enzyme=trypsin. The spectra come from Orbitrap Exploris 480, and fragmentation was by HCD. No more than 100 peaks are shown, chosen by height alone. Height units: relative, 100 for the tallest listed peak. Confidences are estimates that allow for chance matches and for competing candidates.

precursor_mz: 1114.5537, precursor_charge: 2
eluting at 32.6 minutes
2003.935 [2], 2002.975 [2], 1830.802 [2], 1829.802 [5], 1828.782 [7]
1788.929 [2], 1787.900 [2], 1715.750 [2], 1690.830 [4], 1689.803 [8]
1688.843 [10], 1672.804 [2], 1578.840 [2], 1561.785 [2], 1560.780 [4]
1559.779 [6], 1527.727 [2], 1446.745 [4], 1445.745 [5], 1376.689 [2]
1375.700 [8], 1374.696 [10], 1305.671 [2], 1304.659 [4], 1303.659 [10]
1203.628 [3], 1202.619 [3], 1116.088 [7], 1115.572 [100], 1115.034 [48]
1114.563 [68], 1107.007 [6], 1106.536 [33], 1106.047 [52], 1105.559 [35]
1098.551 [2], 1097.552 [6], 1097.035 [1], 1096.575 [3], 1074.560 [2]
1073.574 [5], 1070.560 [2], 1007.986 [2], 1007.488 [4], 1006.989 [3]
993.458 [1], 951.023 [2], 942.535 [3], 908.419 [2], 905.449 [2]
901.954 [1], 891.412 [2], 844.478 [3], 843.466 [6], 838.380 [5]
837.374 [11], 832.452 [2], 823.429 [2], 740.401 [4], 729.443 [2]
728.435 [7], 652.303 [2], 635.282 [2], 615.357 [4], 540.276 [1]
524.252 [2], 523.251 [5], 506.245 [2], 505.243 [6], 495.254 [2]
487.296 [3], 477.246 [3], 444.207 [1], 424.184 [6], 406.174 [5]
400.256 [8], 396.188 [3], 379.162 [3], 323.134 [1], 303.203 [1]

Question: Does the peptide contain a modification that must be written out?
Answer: Nope.

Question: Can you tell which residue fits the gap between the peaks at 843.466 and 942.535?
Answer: They sit 99.069 apart, and that matches valine (V) (residue mass 99.068).

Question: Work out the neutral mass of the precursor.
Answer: Subtract 1.00728 from the m/z and multiply the result by 2: 2227.093 Da.

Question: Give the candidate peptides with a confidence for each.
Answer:
1. QPNTVENAATEMVDLGAGGVVR (0.99)

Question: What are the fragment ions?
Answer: 323.134 b3-NH3 | 424.184 b4-NH3 | 444.207 internal NTVE | 487.296 y5 | 523.251 b5-NH3 | 524.252 b5-NH3 isotope | 540.276 b5 | 615.357 y7 | 652.303 b6-NH3 | 728.435 y8 | 729.443 y8 isotope | 837.374 b8-NH3 | 838.380 b8-NH3 isotope | 843.466 y9 | 908.419 b9-NH3 | 942.535 y10 | 1073.574 y11 | 1105.559 prec-H2O++ | 1106.047 prec-NH3++ | 1202.619 y12 | 1203.628 y12 isotope | 1303.659 y13 | 1304.659 y13 isotope | 1305.671 y13 2nd isotope | 1374.696 y14 | 1375.700 y14 isotope | 1445.745 y15 | 1446.745 y15 isotope | 1559.779 y16 | 1560.780 y16 isotope | 1561.785 y16 2nd isotope | 1688.843 y17 | 1787.900 y18 | 2002.975 y20

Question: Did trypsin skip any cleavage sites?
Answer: Zero missed sites.

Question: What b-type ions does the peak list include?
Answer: b5.

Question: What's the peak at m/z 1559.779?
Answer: Peak m/z 1559.779 -> y16: the last 16 residues (NAATEMVDLGAGGVVR), charge 1+.

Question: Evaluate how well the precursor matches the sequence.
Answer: Since the calculated m/z is 1114.5524, the error works out to +1.1 ppm.